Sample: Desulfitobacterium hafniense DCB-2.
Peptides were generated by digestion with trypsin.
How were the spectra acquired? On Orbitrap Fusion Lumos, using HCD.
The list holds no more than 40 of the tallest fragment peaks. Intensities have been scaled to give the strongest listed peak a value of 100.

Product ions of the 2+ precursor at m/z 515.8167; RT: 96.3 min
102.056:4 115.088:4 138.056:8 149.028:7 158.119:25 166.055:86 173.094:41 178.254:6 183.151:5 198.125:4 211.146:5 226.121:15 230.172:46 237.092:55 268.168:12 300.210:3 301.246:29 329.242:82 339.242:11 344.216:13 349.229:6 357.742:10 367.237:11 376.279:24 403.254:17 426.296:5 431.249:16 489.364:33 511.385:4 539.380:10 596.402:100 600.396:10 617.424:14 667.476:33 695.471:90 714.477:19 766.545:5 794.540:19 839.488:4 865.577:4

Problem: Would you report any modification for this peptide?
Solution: Yes, specifically a TMT 6/10/11-plex tag on the N-terminus and oxidation on M8.

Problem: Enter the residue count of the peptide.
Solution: It contains 8 residues.

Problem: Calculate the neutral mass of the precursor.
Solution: A neutral mass of 1029.619 Da follows from (m/z − 1.00728) × 2.

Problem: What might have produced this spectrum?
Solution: [+229.1629]-VPLGVVAM[+15.9949]
Certainty: 99%

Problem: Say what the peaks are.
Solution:
- 102.056: y(1)-64
- 166.055: y(1)
- 173.094: y(2)-64
- 183.151: internal PL-28
- 211.146: internal PL
- 230.172: intact tag
- 237.092: y(2)
- 268.168: internal PLG
- 301.246: a(1)
- 329.242: b(1)
- 367.237: internal PLGV
- 426.296: b(2)
- 511.385: a(3)
- 539.380: b(3)
- 596.402: b(4)
- 667.476: a(5)
- 695.471: b(5)
- 766.545: a(6)
- 794.540: b(6)
- 865.577: b(7)

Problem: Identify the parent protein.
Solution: Gamma-glutamyl phosphate reductase (proA, B8FUB6), residues 114 to 121.